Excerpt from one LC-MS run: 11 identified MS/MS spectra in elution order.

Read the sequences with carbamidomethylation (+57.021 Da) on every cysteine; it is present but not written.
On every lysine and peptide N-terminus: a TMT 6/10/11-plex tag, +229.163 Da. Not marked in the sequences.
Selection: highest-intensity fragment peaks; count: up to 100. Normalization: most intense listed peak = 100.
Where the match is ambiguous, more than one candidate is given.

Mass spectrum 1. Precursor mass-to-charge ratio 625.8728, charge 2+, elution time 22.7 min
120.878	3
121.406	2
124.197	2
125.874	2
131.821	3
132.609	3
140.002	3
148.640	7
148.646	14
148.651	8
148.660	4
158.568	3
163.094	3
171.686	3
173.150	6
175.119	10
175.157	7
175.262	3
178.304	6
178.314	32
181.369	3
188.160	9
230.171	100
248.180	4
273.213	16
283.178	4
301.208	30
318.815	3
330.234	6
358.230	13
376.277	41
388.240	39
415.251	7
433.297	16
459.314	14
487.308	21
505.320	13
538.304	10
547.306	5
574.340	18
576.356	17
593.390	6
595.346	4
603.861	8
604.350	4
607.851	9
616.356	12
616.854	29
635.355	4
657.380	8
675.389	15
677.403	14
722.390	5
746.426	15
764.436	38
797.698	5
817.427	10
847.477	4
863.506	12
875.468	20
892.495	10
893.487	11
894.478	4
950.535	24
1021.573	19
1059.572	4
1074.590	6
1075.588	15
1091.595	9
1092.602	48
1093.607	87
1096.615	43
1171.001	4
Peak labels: 376.277 -> y1 +K; 505.320 -> y2 +E; 576.356 -> y3 +A; 677.403 -> y4 +T; 764.436 -> y5 +S; 863.506 -> y6 +V; 950.535 -> y7 +S; 301.208 -> b1 +A; 388.240 -> b2 +S; 487.308 -> b3 +V; 574.340 -> b4 +S; 675.389 -> b5 +T; 746.426 -> b6 +A; 875.468 -> b7 +E; 657.380 -> b5-H2O; 273.213 -> a1; 459.314 -> a3; 847.477 -> a7; 230.171 -> cleaved tag
Best candidate: ASVSTAEK
Estimated probability: 99%

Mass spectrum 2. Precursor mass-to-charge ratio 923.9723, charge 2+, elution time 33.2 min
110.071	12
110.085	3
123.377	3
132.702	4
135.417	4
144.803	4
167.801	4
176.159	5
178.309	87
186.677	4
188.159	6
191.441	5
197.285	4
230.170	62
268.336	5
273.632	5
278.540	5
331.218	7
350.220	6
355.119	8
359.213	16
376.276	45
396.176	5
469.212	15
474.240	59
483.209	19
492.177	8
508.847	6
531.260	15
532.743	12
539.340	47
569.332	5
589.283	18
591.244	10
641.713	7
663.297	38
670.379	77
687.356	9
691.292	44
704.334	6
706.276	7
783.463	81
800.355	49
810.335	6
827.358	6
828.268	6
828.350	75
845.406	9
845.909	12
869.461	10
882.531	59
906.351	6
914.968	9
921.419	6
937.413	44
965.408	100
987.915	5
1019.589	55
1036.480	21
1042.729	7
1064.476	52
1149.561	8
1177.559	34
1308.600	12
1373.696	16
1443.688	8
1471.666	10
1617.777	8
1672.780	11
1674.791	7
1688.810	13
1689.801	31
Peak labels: 376.276 -> y1 +K; 539.340 -> y2 +Y; 670.379 -> y3 +M; 783.463 -> y4 +I; 882.531 -> y5 +V; 1019.589 -> y6 +H; 1373.696 -> y9 +GCH; 687.356 -> y9²⁺; 359.213 -> b1 +E; 474.240 -> b2 +D; 531.260 -> b3 +G; 691.292 -> b4 +C; 828.350 -> b5 +H; 965.408 -> b6 +H; 483.209 -> b6²⁺; 1064.476 -> b7 +V; 532.743 -> b7²⁺; 1177.559 -> b8 +I; 589.283 -> b8²⁺; 1308.600 -> b9 +M; 1471.666 -> b10 +Y; 810.335 -> b5-H2O; 331.218 -> a1; 663.297 -> a4; 800.355 -> a5; 937.413 -> a6; 1036.480 -> a7; 1149.561 -> a8; 914.968 -> prec-H2O²⁺; 350.220 -> int HVI; 355.119 -> int GCH; 492.177 -> int GCHH; 110.071 -> imm. H; 230.170 -> cleaved tag
Best candidate: EDGCHHVIMYK
Estimated probability: 99%

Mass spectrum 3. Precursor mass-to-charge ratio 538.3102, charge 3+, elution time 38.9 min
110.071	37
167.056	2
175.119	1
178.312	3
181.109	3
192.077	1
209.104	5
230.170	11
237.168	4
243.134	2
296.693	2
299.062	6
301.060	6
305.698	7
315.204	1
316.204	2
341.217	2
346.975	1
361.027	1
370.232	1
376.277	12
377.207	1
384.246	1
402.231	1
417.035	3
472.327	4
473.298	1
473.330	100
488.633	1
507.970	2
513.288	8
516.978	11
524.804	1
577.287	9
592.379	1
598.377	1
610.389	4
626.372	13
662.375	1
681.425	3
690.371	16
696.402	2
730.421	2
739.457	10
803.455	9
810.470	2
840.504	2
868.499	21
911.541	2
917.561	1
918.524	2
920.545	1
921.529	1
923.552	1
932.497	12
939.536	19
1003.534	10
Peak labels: 376.277 -> y1 +K; 473.330 -> y2 +P; 237.168 -> y2²⁺; 610.389 -> y3 +H; 305.698 -> y3²⁺; 681.425 -> y4 +A; 341.217 -> y4²⁺; 810.470 -> y5 +E; 923.552 -> y6 +L; 377.207 -> b1 +M[+15.9949]; 577.287 -> b3 +AE; 690.371 -> b4 +I; 803.455 -> b5 +L; 932.497 -> b6 +E; 1003.534 -> b7 +A; 592.379 -> y3-H2O; 384.246 -> b2-CH4SO; 513.288 -> b3-CH4SO; 626.372 -> b4-CH4SO; 739.457 -> b5-CH4SO; 868.499 -> b6-CH4SO; 939.536 -> b7-CH4SO; 662.375 -> a4; 516.978 -> prec-CH4SO³⁺; 181.109 -> int AH-CO; 209.104 -> int AH; 243.134 -> int EI; 110.071 -> imm. H; 230.170 -> cleaved tag
Best candidate: M[+15.9949]AEILEAHPK
Estimated probability: 99%

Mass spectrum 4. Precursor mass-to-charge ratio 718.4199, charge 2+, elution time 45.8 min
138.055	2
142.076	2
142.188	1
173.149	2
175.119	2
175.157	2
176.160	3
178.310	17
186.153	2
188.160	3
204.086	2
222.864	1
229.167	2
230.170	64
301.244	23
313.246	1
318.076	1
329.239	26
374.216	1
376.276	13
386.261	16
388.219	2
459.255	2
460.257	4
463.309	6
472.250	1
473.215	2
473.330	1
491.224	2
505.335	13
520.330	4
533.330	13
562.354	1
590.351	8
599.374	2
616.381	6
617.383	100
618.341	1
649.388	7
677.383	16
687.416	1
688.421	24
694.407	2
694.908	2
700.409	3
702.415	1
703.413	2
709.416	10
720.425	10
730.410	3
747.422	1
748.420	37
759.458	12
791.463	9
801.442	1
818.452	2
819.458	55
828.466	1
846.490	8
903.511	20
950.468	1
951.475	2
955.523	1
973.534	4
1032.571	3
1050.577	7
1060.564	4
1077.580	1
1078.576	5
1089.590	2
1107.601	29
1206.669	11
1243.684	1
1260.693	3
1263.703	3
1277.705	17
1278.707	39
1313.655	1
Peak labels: 376.276 -> y1 +K; 463.309 -> y2 +S; 520.330 -> y3 +G; 617.383 -> y4 +P; 688.421 -> y5 +A; 759.458 -> y6 +A; 846.490 -> y7 +S; 903.511 -> y8 +G; 1050.577 -> y9 +F; 1107.601 -> y10 +G; 329.239 -> b1 +V; 386.261 -> b2 +G; 533.330 -> b3 +F; 590.351 -> b4 +G; 677.383 -> b5 +S; 748.420 -> b6 +A; 819.458 -> b7 +A; 973.534 -> b9 +PG; 1060.564 -> b10 +S; 599.374 -> y4-H2O; 1032.571 -> y9-H2O; 1089.590 -> y10-H2O; 730.410 -> b6-H2O; 801.442 -> b7-H2O; 955.523 -> b9-H2O; 301.244 -> a1; 505.335 -> a3; 562.354 -> a4; 649.388 -> a5; 720.425 -> a6; 791.463 -> a7; 709.416 -> prec-H2O²⁺; 230.170 -> cleaved tag
Best candidate: VGFGSAAPGSK
Estimated probability: 99%

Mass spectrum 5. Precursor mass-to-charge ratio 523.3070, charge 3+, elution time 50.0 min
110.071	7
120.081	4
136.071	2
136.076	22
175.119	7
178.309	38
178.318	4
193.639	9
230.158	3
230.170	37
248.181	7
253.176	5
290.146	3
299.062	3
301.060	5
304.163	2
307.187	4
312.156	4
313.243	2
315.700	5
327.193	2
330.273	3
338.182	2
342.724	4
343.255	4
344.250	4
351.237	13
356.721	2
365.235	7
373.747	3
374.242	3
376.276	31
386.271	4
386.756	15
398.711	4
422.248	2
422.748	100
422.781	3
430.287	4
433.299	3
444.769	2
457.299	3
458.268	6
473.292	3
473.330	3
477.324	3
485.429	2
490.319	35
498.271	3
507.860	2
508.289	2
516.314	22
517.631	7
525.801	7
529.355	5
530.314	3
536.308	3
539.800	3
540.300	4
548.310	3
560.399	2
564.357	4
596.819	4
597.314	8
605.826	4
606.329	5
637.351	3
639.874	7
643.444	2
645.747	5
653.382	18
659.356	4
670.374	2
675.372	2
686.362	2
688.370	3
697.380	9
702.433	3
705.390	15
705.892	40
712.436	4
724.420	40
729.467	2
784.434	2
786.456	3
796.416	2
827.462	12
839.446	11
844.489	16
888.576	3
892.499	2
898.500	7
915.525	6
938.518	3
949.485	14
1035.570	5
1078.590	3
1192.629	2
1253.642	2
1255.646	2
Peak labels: 376.276 -> y1 +K; 490.319 -> y2 +N; 653.382 -> y3 +Y; 327.193 -> y3²⁺; 724.420 -> y4 +A; 839.446 -> y5 +D; 938.518 -> y6 +V; 1035.570 -> y7 +P; 386.271 -> b1 +R; 193.639 -> b1²⁺; 315.700 -> b3²⁺ +FP; 729.467 -> b4 +V; 365.235 -> b4²⁺; 844.489 -> b5 +D; 422.748 -> b5²⁺; 915.525 -> b6 +A; 458.268 -> b6²⁺; 1078.590 -> b7 +Y; 539.800 -> b7²⁺; 1192.629 -> b8 +N; 596.819 -> b8²⁺; 473.292 -> y2-NH3; 516.314 -> b2-NH3; 307.187 -> b3-NH3²⁺; 712.436 -> b4-NH3; 356.721 -> b4-NH3²⁺; 827.462 -> b5-NH3; 898.500 -> b6-NH3; 517.631 -> prec-NH3³⁺; 312.156 -> int PVD; 120.081 -> imm. F; 136.076 -> imm. Y; 230.170 -> cleaved tag; 540.300 -> b7²⁺ 13C
Best candidate: RFPVDAYNK
Estimated probability: 99%

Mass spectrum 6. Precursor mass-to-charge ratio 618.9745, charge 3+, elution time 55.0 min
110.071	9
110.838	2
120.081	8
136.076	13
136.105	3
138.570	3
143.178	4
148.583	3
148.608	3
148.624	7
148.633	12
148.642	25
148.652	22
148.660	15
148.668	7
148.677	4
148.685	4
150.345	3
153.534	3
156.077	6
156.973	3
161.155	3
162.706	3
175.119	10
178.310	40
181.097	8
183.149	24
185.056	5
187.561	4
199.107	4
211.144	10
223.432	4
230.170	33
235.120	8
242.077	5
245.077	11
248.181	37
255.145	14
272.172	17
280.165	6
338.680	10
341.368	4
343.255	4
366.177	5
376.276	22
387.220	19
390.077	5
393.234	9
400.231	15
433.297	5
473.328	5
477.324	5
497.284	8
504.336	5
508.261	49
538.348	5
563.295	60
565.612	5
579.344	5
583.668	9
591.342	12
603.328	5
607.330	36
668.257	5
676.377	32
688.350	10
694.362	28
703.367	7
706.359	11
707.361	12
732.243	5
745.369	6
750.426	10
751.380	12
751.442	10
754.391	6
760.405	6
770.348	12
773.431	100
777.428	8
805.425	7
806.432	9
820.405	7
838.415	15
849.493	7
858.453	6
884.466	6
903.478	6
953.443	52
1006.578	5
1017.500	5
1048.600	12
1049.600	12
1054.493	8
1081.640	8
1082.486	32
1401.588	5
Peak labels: 175.119 -> y1 +R; 272.172 -> y2 +P; 400.231 -> y3 +Q; 563.295 -> y4 +Y; 676.377 -> y5 +I; 773.431 -> y6 +P; 387.220 -> y6²⁺; 1017.500 -> y8 +DE; 393.234 -> b1 +Y; 508.261 -> b2 +D; 607.330 -> b3 +V; 694.362 -> b4 +S; 751.380 -> b5 +G; 838.415 -> b6 +S; 953.443 -> b7 +D; 1082.486 -> b8 +E; 255.145 -> y2-NH3; 884.466 -> y7-H2O; 820.405 -> b6-H2O; 1054.493 -> a8; 183.149 -> int PI-CO; 211.144 -> int PI; 245.077 -> int DE; 136.076 -> imm. Y; 230.170 -> cleaved tag
Best candidate: YDVSGSDEPIYQPR
Estimated probability: 99%

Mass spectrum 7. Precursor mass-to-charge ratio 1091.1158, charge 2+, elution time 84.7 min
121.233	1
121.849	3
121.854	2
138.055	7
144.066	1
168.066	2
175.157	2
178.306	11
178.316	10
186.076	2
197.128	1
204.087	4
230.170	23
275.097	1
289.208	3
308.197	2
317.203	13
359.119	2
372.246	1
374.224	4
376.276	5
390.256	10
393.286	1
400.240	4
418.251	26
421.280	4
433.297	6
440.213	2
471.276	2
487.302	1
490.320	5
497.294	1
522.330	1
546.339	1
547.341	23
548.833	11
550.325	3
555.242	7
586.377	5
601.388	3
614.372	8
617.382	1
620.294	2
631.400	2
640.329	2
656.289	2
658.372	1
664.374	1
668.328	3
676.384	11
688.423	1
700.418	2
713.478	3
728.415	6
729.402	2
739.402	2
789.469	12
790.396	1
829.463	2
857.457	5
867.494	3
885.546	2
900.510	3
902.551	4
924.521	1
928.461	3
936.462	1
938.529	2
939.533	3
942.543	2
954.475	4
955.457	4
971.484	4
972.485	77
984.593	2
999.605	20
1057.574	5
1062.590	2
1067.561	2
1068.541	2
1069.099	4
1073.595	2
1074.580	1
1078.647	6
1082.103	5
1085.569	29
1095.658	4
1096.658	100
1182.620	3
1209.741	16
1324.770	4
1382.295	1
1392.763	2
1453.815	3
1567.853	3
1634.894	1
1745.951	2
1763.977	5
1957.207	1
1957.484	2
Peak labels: 376.276 -> y1 +K; 433.297 -> y2 +G; 490.320 -> y3 +G; 547.341 -> y4 +G; 676.384 -> y5 +E; 789.469 -> y6 +L; 902.551 -> y7 +L; 999.605 -> y8 +P; 1096.658 -> y9 +P; 548.833 -> y9²⁺; 1209.741 -> y10 +I; 1324.770 -> y11 +D; 1453.815 -> y12 +E; 1567.853 -> y13 +N; 1763.977 -> y15 +PV; 317.203 -> b1 +S; 418.251 -> b2 +T; 614.372 -> b4 +PV; 728.415 -> b5 +N; 857.457 -> b6 +E; 972.485 -> b7 +D; 1085.569 -> b8 +I; 1182.620 -> b9 +P; 1392.763 -> b11 +PL; 1634.894 -> b13 +LE; 658.372 -> y5-H2O; 1078.647 -> y9-H2O; 400.240 -> b2-H2O; 497.294 -> b3-H2O; 954.475 -> b7-H2O; 955.457 -> b7-NH3; 1067.561 -> b8-H2O; 1068.541 -> b8-NH3; 289.208 -> a1; 390.256 -> a2; 586.377 -> a4; 700.418 -> a5; 829.463 -> a6; 1057.574 -> a8; 1082.103 -> prec-H2O²⁺; 197.128 -> int PV; 308.197 -> int IPP; 359.119 -> int NED; 421.280 -> int IPPL; 440.213 -> int PVNE; 550.325 -> int PPLLE; 555.242 -> int PVNED; 668.328 -> int PVNEDI; 230.170 -> cleaved tag
Best candidate: STPVNEDIPPLLEGGGK
Estimated probability: 99%

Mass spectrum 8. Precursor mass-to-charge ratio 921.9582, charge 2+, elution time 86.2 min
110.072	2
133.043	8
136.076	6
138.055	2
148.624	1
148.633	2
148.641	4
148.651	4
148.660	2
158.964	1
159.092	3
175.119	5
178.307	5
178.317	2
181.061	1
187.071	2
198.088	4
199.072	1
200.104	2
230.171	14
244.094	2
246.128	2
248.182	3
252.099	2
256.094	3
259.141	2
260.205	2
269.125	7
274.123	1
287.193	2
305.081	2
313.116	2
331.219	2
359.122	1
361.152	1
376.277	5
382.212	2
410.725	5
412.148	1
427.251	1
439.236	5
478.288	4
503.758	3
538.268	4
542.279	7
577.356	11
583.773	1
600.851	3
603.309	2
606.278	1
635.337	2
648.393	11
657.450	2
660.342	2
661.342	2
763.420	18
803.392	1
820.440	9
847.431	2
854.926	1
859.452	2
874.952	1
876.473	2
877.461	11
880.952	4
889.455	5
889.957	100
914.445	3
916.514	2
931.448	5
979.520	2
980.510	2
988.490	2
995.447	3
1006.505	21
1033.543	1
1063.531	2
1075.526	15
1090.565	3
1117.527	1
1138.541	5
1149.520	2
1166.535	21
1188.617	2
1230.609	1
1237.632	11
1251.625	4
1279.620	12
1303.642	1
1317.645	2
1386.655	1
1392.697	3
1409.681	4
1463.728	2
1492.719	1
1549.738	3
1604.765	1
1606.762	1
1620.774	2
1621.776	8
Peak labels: 175.119 -> y1 +R; 1033.543 -> y9; 1090.565 -> y10 +G; 1237.632 -> y11 +F; 1409.681 -> y13 +GD; 287.193 -> b1 +G; 606.278 -> b4 +M[+15.9949]GD; 995.447 -> b8; 259.141 -> y2-NH3; 1492.719 -> y14-CH4SO; 427.251 -> b3-CH4SO; 542.279 -> b4-CH4SO; 803.392 -> b7-CH4SO; 931.448 -> b8-CH4SO; 1117.527 -> b9-CH4SO; 1230.609 -> b10-CH4SO; 1317.645 -> b11-CH4SO; 1549.738 -> b13-H2O; 889.957 -> prec-CH4SO²⁺; 159.092 -> imm. W; 230.171 -> cleaved tag
Best candidate: GM[+15.9949]GDFGGQWLSSVTR
Estimated probability: 90%

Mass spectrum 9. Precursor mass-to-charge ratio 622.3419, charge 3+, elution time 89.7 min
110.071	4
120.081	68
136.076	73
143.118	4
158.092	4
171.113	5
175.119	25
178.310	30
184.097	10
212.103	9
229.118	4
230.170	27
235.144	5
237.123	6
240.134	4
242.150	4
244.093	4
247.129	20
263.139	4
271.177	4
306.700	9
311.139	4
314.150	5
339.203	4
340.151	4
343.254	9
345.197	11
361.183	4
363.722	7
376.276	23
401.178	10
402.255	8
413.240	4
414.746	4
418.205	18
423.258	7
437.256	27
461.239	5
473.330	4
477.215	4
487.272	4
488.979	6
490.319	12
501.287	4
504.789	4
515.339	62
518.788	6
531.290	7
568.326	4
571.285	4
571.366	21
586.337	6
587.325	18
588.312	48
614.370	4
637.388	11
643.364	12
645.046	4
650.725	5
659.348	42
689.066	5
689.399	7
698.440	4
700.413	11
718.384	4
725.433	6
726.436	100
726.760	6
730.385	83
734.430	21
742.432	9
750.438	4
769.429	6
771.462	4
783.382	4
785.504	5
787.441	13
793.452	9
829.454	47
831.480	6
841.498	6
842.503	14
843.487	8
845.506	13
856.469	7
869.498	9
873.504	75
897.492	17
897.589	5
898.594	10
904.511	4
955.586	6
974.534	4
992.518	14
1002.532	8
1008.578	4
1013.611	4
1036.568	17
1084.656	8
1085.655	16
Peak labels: 175.119 -> y1 +R; 361.183 -> y3 +GE; 418.205 -> y4 +G; 531.290 -> y5 +I; 588.312 -> y6 +G; 659.348 -> y7 +A; 730.385 -> y8 +A; 829.454 -> y9 +V; 992.518 -> y10 +Y; 402.255 -> b2 +AT; 515.339 -> b3 +L; 726.436 -> b5 +PN; 873.504 -> b6 +F; 1036.568 -> b7 +Y; 158.092 -> y1-NH3; 401.178 -> y4-NH3; 571.285 -> y6-NH3; 698.440 -> a5; 845.506 -> a6; 1008.578 -> a7; 143.118 -> int VA-CO; 171.113 -> int VA; 212.103 -> int PN; 235.144 -> int YV-CO; 242.150 -> int VAA; 244.093 -> int GGE; 263.139 -> int YV; 311.139 -> int FY; 120.081 -> imm. F; 136.076 -> imm. Y; 230.170 -> cleaved tag
Best candidate: ATLPNFYVAAGIGGER
Estimated probability: 99%

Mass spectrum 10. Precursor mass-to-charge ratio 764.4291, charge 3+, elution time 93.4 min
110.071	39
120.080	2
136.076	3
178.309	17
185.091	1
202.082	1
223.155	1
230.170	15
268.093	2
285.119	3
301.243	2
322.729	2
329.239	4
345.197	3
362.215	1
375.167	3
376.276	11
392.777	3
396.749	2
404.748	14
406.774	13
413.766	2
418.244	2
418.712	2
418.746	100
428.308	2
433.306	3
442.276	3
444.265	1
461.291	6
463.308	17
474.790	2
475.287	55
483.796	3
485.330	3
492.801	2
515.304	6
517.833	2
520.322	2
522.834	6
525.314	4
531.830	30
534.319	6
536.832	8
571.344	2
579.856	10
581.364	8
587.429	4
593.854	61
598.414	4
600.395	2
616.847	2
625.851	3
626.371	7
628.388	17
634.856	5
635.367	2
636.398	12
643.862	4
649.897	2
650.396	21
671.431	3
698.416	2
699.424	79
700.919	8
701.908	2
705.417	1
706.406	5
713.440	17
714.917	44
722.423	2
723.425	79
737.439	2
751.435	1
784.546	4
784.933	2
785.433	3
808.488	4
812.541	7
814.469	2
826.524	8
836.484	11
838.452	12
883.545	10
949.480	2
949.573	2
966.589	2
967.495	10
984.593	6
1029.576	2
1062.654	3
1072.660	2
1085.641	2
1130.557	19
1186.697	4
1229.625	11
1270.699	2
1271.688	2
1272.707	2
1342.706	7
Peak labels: 376.276 -> y1 +K; 463.308 -> y2 +S; 626.371 -> y3 +Y; 723.425 -> y4 +P; 362.215 -> y4²⁺; 838.452 -> y5 +D; 967.495 -> y6 +E; 1130.557 -> y7 +Y; 1229.625 -> y8 +V; 1342.706 -> y9 +L; 345.197 -> b1 +D; 444.265 -> b2 +V; 515.304 -> b3 +A; 628.388 -> b4 +L; 699.424 -> b5 +A; 836.484 -> b6 +H; 418.746 -> b6²⁺; 949.573 -> b7 +I; 475.287 -> b7²⁺; 1062.654 -> b8 +L; 531.830 -> b8²⁺; 581.364 -> b9²⁺ +V; 784.933 -> b12²⁺ +YED; 223.155 -> y2-H2O²⁺; 705.417 -> y4-H2O; 949.480 -> y6-H2O; 600.395 -> a4; 671.431 -> a5; 808.488 -> a6; 110.071 -> imm. H; 136.076 -> imm. Y; 230.170 -> cleaved tag; 785.433 -> b12²⁺ 13C
Best candidate: DVALAHILVYEDPYSK
Estimated probability: 99%

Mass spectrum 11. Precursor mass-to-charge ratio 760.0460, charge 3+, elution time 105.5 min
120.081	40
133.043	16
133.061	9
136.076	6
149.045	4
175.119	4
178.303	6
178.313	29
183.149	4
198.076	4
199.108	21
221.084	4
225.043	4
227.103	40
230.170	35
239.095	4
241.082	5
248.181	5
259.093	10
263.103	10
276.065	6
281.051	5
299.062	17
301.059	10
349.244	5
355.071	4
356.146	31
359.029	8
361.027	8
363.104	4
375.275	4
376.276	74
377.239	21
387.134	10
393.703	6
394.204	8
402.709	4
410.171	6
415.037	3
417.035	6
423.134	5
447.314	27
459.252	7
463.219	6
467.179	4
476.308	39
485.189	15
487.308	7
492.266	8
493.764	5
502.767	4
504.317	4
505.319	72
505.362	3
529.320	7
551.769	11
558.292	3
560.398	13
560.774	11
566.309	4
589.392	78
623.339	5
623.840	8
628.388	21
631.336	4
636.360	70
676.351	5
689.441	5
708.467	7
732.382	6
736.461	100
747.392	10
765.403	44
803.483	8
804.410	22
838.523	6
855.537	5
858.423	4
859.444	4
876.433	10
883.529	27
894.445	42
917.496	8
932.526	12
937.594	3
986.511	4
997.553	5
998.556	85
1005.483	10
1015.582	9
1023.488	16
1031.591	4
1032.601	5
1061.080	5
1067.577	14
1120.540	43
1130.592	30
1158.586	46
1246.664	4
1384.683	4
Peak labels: 376.276 -> y1 +K; 505.319 -> y2 +E; 636.360 -> y3 +M; 765.403 -> y4 +E; 894.445 -> y5 +E; 1023.488 -> y6 +E; 1120.540 -> y7 +P; 560.774 -> y7²⁺; 377.239 -> b1 +F; 476.308 -> b2 +V; 589.392 -> b3 +L; 736.461 -> b4 +F; 883.529 -> b5 +F; 998.556 -> b6 +D; 1158.586 -> b7 +C; 1384.683 -> b9 +PE; 487.308 -> y2-H2O; 747.392 -> y4-H2O; 876.433 -> y5-H2O; 1005.483 -> y6-H2O; 551.769 -> y7-H2O²⁺; 349.244 -> a1; 708.467 -> a4; 855.537 -> a5; 1130.592 -> a7; 199.108 -> int PE-CO; 227.103 -> int PE; 241.082 -> int EE-H2O; 259.093 -> int EE; 263.103 -> int FD; 276.065 -> int DC; 356.146 -> int PEE; 387.134 -> int CPE; 410.171 -> int FFD; 423.134 -> int FDC; 485.189 -> int PEEE; 120.081 -> imm. F; 133.043 -> imm. C(cam); 230.170 -> cleaved tag
Best candidate: FVLFFDCPEEEMEK
Estimated probability: 99%

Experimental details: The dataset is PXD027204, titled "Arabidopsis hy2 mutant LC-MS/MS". The sample is from Arabidopsis thaliana. Recorded for this sample: strain: Col-4; material: seedlings; genotype: wild type; medium: half-strength Murashige and Skoog, 1% sucrose, agar; fraction: 5. The proteins were cleaved with trypsin. Setup: Orbitrap Fusion Lumos, HCD.